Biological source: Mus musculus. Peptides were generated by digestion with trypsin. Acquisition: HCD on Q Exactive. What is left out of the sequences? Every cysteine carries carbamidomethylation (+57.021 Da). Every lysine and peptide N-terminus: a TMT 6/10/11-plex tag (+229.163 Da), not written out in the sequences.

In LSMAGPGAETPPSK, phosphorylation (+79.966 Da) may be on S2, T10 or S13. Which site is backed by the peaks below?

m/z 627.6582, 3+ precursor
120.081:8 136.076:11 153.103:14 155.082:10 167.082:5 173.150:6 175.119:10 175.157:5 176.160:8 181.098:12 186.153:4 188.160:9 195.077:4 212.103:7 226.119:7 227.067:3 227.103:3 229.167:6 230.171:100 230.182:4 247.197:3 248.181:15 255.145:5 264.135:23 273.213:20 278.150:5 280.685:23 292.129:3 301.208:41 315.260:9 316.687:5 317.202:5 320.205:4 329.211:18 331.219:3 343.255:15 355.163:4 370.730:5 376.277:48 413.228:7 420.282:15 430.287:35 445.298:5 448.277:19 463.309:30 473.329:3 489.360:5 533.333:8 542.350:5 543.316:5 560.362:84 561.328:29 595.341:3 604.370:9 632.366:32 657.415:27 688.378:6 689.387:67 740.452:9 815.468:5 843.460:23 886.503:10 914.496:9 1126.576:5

The site is T10, that is, LSMAGPGAET[+79.9663]PPSK. For y2 at 463.309, y3 at 560.362 and y4 at 657.415, T10 gives a match and placement on S13 gives none. Compatible with b2 at 430.287, b4 at 632.366 and b5 at 689.387: T10. Not compatible: S2.

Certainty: confident
Identified fragments: 230.17 = cleaved tag, 560.36 = y3, 689.39 = b5, 376.28 = y1, 430.29 = b2, 632.37 = b4, 463.31 = y2, 561.33 = b3, 657.42 = y4, 843.46 = b7, 280.69 = y3(2+), 329.21 = y4(2+), 343.26 = b1, 886.50 = a8, 155.08 = GP internal, 315.26 = a1, 914.50 = b8, 740.45 = y5-H3PO4, 604.37 = a4, 533.33 = a3, 226.12 = AGP internal, 212.10 = GPG internal, 815.47 = a7, 543.32 = b3-H2O, 1126.58 = b10-H3PO4, 445.30 = y2-H2O, 370.73 = y5-H3PO4(2+), 542.35 = y3-H2O, 320.21 = y4-H2O(2+), 355.16 = PGAE internal